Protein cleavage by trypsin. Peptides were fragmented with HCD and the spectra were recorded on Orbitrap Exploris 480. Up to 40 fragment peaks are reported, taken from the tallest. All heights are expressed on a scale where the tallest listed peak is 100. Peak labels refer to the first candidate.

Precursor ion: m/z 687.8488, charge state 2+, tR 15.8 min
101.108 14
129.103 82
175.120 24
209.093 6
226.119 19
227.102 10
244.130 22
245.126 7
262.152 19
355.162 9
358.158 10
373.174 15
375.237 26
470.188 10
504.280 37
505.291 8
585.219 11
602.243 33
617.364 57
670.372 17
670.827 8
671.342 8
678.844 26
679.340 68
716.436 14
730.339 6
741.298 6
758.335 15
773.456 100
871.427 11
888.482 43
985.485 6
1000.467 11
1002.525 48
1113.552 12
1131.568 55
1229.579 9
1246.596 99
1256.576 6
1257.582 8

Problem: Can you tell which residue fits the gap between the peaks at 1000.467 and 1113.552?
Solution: Observed 113.085, residue mass 113.084, matched to leucine or isoleucine (L/I).

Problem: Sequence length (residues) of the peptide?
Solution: Length: 12 residues.

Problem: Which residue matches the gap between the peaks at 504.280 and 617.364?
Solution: The difference is 113.084, which corresponds to leucine or isoleucine (L/I), residue mass 113.084.

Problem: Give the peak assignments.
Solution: y1 +R = 175.120; y2 +S = 262.152; y3 +I = 375.237; y4 +E = 504.280; y5 +I = 617.364; y6 +V = 716.436; y7 +G = 773.456; y8 +D = 888.482; y9 +N = 1002.525; y10 +E = 1131.568; y11 +D = 1246.596; b2 +KD = 244.130; b3 +E = 373.174; b5 +ND = 602.243; b7 +GV = 758.335; b8 +I = 871.427; b9 +E = 1000.467; b10 +I = 1113.552; y2-NH3 = 245.126; y11-NH3 = 1229.579; b2-H2O = 226.119; b2-NH3 = 227.102; b3-H2O = 355.162; b4-NH3 = 470.188; b5-NH3 = 585.219; a1 = 101.108; a7 = 730.339; precursor-H2O++ = 678.844; precursor-NH3++ = 679.340

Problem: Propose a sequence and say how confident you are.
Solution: KDENDGVIEISR [0.99]